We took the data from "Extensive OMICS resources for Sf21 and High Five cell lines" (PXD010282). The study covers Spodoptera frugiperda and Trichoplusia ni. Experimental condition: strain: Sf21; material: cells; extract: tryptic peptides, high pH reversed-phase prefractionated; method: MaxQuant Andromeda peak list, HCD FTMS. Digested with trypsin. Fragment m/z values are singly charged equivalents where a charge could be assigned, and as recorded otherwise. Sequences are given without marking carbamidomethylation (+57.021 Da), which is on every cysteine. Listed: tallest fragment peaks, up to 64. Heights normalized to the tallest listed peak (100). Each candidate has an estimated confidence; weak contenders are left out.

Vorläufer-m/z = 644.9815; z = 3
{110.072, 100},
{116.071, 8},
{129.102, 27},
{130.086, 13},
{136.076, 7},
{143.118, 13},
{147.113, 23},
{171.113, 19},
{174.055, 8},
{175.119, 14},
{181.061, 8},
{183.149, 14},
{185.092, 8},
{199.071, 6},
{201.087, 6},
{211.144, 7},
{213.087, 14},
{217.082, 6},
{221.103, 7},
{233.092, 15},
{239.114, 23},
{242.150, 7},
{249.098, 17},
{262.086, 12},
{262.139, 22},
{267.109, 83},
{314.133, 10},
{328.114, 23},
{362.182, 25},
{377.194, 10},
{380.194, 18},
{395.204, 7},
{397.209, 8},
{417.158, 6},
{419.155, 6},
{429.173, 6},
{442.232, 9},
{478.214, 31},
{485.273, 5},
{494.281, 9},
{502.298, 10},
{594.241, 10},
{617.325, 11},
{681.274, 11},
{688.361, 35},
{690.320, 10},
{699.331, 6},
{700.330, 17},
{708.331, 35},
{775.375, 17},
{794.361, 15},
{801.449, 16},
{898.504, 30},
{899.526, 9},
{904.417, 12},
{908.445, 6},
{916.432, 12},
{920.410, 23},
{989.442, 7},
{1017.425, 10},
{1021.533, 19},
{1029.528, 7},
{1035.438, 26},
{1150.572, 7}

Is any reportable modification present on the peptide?
No.

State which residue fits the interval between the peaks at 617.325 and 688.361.
A difference of 71.036 is observed; it matches alanine (A), residue mass 71.037.

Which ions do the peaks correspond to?
mz,ion
147.11,y(1) +K
502.30,y(4) +QNI
617.33,y(5) +D
688.36,y(6) +A
801.45,y(7) +L
898.50,y(8) +P
267.11,b(2) +HE
395.20,b(3) +K
708.33,b(6) +PTD
920.41,b(8) +PD
1035.44,b(9) +D
129.10,y(1)-18
130.09,y(1)-17
485.27,y(4)-17
249.10,b(2)-18
377.19,b(3)-18
690.32,b(6)-18
1017.43,b(9)-18
239.11,a(2)
183.15,internal PL-28
185.09,internal DP-28
199.07,internal TD-18
211.14,internal PL
213.09,internal DP
217.08,internal TD
314.13,internal PTD
328.11,internal DPD
397.21,internal DPLA
429.17,internal ADQN
442.23,internal KPTD
110.07,imm(H)

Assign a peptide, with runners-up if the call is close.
{"HEKPTDPDDPLADQNIK": "confident"}